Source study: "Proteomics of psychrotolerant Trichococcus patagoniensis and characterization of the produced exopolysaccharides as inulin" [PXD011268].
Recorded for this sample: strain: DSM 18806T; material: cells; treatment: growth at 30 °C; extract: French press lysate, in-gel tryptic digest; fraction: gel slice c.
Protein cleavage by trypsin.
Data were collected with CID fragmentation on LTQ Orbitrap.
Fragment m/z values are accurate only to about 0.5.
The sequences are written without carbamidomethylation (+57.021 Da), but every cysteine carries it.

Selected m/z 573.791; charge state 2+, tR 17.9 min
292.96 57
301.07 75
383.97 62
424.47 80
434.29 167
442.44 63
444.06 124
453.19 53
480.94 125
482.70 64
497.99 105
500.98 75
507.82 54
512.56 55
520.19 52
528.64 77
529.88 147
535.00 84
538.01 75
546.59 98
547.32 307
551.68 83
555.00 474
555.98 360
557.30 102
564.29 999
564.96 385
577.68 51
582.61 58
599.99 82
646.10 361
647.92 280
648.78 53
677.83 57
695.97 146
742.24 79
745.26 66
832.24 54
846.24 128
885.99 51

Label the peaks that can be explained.
y4 434.29, y5 +L 547.32, y6 +V 646.10, y7 +V 745.26, y8 +T 846.24, b3 +NGE 301.07, b5 +TV 500.98, b6 +V 599.99, b4-H2O 383.97, precursor-H2O++ 564.29

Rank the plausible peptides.
NGETVVLSDGR
Match confidence: 99%

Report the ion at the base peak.
The peak at m/z 564.29 is assigned to precursor-H2O++, which represents the whole peptide after loss of water.